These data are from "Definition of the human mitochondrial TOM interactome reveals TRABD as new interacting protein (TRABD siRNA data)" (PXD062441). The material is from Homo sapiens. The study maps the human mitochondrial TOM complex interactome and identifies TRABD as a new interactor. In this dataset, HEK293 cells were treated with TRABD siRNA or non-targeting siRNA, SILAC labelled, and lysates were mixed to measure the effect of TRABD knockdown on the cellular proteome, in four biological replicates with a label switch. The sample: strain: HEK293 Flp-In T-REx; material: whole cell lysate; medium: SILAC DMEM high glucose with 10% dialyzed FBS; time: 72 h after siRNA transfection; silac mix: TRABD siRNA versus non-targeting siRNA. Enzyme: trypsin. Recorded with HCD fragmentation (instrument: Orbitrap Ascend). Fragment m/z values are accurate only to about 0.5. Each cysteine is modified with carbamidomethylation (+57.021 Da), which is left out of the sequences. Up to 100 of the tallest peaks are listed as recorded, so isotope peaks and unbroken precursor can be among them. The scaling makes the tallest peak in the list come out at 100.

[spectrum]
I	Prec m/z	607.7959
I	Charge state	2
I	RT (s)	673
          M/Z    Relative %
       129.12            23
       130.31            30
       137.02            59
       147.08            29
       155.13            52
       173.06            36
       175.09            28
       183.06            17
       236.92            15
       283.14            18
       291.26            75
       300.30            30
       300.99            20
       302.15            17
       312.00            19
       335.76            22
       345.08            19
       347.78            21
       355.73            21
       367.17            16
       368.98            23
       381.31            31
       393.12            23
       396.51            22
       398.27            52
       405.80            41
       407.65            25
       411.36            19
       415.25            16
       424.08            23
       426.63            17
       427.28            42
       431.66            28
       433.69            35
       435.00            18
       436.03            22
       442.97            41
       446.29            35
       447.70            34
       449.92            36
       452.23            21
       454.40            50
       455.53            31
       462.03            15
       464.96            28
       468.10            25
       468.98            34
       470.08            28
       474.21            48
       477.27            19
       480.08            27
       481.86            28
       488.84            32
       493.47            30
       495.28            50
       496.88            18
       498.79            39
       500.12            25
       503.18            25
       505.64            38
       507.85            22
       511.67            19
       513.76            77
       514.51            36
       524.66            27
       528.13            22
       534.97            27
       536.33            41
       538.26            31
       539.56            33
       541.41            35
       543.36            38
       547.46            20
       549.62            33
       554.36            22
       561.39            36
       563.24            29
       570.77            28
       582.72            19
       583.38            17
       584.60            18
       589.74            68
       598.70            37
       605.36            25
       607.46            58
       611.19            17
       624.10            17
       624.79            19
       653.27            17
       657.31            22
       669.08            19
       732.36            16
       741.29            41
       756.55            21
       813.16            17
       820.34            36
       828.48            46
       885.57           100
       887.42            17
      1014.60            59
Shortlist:
- EAEGSSAEYK(+8.01)K(+8.01) (prob. 99%)
Mods: a heavy SILAC label on K10 and a heavy SILAC label on K11
Chemical formula: C38[13C]12H79N9[15N]4O21
Mass error: -2.1 ppm
Intensity explained: 21%
Backbone bonds with an ion: 10 of 10
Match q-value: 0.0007
Measured neutral mass: 1213.577 Da
Residues whose order the peaks leave open: none
Peak identities: 155.13 y1, 173.06 a2, 183.06 b2-H2O, 291.26 y2, 454.40 y3, 474.21 b5, 507.85 y9^2+, 543.36 y10^2+, 561.39 b6, 583.38 y4, 598.70 precursor-H2O^2+, 828.48 y7, 885.57 y8, 1014.60 y9